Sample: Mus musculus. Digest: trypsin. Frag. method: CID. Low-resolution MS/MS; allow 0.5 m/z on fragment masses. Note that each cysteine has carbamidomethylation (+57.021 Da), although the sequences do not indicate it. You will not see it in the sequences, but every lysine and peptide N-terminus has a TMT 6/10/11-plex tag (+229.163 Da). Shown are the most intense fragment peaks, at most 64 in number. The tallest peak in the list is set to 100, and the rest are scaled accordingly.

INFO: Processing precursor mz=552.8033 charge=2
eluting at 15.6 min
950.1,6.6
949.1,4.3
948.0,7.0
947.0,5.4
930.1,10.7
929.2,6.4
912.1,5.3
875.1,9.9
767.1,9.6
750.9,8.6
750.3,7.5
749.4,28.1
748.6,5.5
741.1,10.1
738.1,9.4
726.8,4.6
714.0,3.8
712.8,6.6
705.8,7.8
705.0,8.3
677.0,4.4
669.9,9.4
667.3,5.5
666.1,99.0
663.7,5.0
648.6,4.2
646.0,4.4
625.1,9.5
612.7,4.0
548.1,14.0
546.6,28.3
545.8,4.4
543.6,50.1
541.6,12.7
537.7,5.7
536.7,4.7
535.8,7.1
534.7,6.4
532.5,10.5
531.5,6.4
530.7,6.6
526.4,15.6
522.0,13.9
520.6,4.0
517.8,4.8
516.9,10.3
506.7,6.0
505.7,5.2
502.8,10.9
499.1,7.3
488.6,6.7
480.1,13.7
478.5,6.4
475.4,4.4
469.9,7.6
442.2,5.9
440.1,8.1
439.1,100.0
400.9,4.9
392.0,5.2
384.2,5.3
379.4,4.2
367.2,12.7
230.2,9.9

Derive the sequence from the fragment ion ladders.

The precursor at m/z 552.8033 with charge 2+ has a neutral mass of 1103.592 Da.

y series (read from the C-terminus; start 19.018, water plus a proton):
y? 439.1: +420.1 = a gap, left open
y? 625.1: +186.0 = maybe W, or A + D, or E + G, or S + V; order not shown
y? 738.1: +113.0 = L/I
Remaining mass between the last y ion and MH+: 366.5 = H with the terminal +229.16

b ions, from the N-terminus, starting at a proton (1.007):
b1 367.2: +366.2 = H with the terminal +229.16
b2 480.1: +112.9 = L/I
b? 666.1: +186.0 = maybe W, or A + D, or E + G, or S + V; order not shown
b? 767.1: +101.0 = T
b? 930.1: +163.0 = Y
The whole peptide (MH+ - H2O) lies 156.5 above the last b ion, matching R

Together the steps give HL[186.0 Da]TYR, with each open stretch written as its mass. Leu and Ile weigh the same, so both are written L.

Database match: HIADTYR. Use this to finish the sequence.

The gap of 186.0 is AD, calculated 186.064.
Calculated mass 1103.593 Da; observed 1103.592 Da.

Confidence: 0.90
Labelled peaks: [(367.2, "b1"), (439.1, "y3"), (440.1, "y3 isotope"), (480.1, "b2"), (543.6, "prec-H2O 2+"), (625.1, "y5"), (666.1, "b4"), (667.3, "b4 isotope"), (738.1, "y6"), (767.1, "b5"), (930.1, "b6")]